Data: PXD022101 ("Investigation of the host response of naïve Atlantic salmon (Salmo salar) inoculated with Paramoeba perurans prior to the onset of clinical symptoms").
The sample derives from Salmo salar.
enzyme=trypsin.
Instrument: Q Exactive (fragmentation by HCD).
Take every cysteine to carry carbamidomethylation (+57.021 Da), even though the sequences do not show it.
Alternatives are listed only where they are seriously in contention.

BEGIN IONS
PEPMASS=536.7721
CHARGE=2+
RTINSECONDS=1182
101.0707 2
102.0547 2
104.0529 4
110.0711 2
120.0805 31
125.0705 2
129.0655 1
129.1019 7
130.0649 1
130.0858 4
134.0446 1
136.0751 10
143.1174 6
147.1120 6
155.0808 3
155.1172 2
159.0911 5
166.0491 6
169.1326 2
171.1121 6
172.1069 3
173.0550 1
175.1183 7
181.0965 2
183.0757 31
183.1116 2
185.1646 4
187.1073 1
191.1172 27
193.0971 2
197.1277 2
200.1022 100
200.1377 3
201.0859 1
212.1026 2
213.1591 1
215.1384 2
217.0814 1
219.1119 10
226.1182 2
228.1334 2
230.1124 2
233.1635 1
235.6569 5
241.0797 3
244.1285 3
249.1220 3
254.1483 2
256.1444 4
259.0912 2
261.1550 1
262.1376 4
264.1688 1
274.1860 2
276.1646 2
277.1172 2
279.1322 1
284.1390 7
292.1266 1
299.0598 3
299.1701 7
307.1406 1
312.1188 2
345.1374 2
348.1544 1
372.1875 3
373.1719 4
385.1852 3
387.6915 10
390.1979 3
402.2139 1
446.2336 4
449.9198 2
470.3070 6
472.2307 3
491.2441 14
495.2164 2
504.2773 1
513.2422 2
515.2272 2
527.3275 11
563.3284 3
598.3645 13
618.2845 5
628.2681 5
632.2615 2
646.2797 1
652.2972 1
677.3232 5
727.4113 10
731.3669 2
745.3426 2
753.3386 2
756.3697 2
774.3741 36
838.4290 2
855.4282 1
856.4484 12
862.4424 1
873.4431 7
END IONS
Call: AQVPWTQDK
ID confidence: very strong
Also possible: -
Theoretical neutral mass: 1071.5349 Da | Intensity explained: 53% | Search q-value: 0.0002 | Protein match: Glutaminyl-peptide cyclotransferase (LOC106610795, A0A1S3SNE3) | Residues: 61-69 | Organism: Salmo salar
Matched peaks: {"b2": 200.1022, "y6": 774.3741, "b2-NH3": 183.0757, "y4": 491.2441, "y6++": 387.6915, "b3": 299.1701, "internal PW": 284.1390, "y7": 873.4431, "y1-H2O": 129.1019, "y1": 147.1120, "imm(W)": 159.0911, "internal PWTQD": 628.2681, "y5": 677.3232, "internal PW-CO": 256.1444, "y1-NH3": 130.0858, "y2": 262.1376, "y3-NH3": 373.1719, "a2": 172.1069, "y3-H2O": 372.1875, "internal PWT": 385.1852, "y3": 390.1979, "internal QV-CO": 200.1377, "y2-H2O": 244.1285, "internal VP-CO": 169.1326, "internal TQD": 345.1374, "y6-H2O": 756.3697, "internal TQ-H2O": 212.1026, "internal VP": 197.1277, "internal TQ": 230.1124, "internal PWTQ": 513.2422, "imm(Q)": 101.0707, "internal QV": 228.1334, "y7-H2O": 855.4282}